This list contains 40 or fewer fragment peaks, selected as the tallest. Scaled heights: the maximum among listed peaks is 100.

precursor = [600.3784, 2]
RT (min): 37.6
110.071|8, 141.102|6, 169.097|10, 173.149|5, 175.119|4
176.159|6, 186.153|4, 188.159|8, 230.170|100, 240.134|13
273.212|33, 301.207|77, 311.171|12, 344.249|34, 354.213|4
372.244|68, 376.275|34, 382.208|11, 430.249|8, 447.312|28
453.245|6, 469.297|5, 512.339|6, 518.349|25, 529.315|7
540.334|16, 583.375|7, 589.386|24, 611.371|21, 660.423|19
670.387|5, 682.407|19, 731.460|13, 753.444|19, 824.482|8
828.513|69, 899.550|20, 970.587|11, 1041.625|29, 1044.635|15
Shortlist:
- [TMT6plex]-AAPAAAAAK[TMT6plex] | 0.99
Chemical formula: C48[13C]8H96N12[15N]2O14
Theoretical neutral mass: 1198.7440 Da
Precursor mass error: -1.4 ppm
Bonds covered: 8 of 8
Protein's organism: Drosophila melanogaster
Precursor neutral mass: 1198.742 Da
Order not fixed by the main ion series: none
Ions assigned: internal AP-CO 141.102, internal AP 169.097, tag ion 230.170, internal APA 240.134, a1 273.212, b1 301.207, internal APAA 311.171, a2 344.249, b2 372.244, y1 376.275, internal PAAAA 382.208, y2 447.312, internal PAAAAA 453.245, b3 469.297, a4 512.339, y3 518.349, b4 540.334, a5 583.375, y4 589.386, b5 611.371, y5 660.423, b6 682.407, y6 731.460, b7 753.444, b8 824.482, y7 828.513, y8 899.550

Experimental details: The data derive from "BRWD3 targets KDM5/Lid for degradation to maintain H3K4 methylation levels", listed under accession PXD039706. Biological source: Drosophila melanogaster. Experimental condition: material: embryos; time: 18-24 h after egg laying; extract: anti-HA immunoprecipitation; mixed conditions: BRWD3-HA IP and Oregon-R control IP, 3 replicates each. The protease used was trypsin. Data were collected with HCD fragmentation on Orbitrap Fusion.